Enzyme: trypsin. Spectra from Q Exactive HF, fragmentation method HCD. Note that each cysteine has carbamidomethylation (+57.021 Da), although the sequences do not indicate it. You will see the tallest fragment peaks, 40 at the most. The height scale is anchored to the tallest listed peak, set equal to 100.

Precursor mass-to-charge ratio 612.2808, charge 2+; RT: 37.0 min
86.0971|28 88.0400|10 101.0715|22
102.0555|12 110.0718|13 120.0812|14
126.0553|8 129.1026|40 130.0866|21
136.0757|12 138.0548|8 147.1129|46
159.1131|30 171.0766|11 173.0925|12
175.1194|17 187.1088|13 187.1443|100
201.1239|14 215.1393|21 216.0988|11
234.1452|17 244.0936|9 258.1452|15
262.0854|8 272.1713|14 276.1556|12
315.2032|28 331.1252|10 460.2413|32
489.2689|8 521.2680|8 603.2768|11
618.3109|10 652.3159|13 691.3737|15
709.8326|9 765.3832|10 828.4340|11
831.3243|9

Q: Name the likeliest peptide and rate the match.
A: QSDQFENVEK (prob. 0.99)

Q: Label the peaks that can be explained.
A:
88.0400  imm. D
101.0715  a1+
102.0555  imm. E
120.0812  imm. F
129.1026  y1-H2O+
130.0866  y1-NH3+
147.1129  y1+
216.0988  b2+
258.1452  y2-H2O+
276.1556  y2+
331.1252  b3+
489.2689  y4+
603.2768  parent-H2O++
618.3109  y5+
765.3832  y6+
831.3243  b7-H2O+

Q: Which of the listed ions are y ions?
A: y1, y2, y4, y5 and y6.

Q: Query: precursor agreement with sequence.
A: Calculated m/z 612.2806 implies an error of +0.4 ppm.

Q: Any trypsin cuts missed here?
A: The peptide contains none.

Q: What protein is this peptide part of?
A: HEAT repeat-containing protein 1 homolog (toe-1, Q23495, Caenorhabditis elegans), residues 1379 to 1388.